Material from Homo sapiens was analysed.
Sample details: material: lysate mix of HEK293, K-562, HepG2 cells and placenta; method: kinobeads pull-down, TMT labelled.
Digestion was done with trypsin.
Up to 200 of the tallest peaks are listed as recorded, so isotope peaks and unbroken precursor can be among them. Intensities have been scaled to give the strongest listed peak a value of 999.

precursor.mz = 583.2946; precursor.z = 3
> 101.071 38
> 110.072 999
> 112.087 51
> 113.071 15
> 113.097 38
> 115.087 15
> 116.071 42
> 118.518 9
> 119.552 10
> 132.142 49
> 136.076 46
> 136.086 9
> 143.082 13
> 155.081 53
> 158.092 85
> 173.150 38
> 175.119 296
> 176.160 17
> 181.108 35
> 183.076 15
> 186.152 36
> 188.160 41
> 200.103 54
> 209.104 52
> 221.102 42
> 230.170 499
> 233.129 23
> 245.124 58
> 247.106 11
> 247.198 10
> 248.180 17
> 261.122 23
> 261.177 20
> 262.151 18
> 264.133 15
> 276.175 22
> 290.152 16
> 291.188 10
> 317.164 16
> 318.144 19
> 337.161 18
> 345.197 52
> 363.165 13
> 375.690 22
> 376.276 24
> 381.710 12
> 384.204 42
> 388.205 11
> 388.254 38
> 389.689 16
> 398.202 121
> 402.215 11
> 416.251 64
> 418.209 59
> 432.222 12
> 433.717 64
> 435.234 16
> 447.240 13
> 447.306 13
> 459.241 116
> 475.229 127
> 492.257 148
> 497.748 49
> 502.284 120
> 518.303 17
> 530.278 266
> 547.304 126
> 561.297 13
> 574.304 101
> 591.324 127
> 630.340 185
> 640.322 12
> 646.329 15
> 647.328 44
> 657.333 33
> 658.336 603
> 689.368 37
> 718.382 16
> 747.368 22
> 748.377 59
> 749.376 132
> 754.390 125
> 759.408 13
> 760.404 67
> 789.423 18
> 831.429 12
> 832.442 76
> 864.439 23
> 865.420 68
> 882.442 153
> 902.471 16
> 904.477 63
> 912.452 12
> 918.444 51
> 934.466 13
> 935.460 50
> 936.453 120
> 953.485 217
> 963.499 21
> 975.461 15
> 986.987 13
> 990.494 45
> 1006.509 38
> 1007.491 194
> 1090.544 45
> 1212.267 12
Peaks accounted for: 101.07: imm. Q, 110.07: imm. H, 112.09: imm. R-NH3, 136.08: imm. Y, 155.08: int(GP), 158.09: y1-NH3, 175.12: y1, 181.11: int(HA-CO), 200.10: int(AQ), 209.10: int(HA), 230.17: tag ion, 233.13: int(PY-CO), 261.12: int(PY), 318.14: int(GPY), 337.16: int(AQH), 345.20: b1, 363.17: int(AQY), 389.69: b6-NH3^2, 398.20: b6^2, 402.22: b2, 418.21: y3-NH3, 433.72: b7^2, 435.23: y3, 459.24: b3, 475.23: y4-NH3, 492.26: y4, 497.75: b8^2, 502.28: a4, 530.28: b4, 574.30: y5-NH3, 591.32: y5, 630.34: a5, 640.32: b5-H2O, 657.33: b11^2, 658.34: b5, 754.39: y6, 865.42: y7-NH3, 882.44: y7, 936.45: y8-NH3, 953.49: y8, 1090.54: y9
Likeliest peptide: [+229.1629]-DGGAQHAQYVGPYR
Confidence: 0.99
Other contenders: nothing close
Precursor mass error: -1.2 ppm; Intensity explained: 72%; Protein's organism: Homo sapiens; Stretches of unproven order: P12-Y13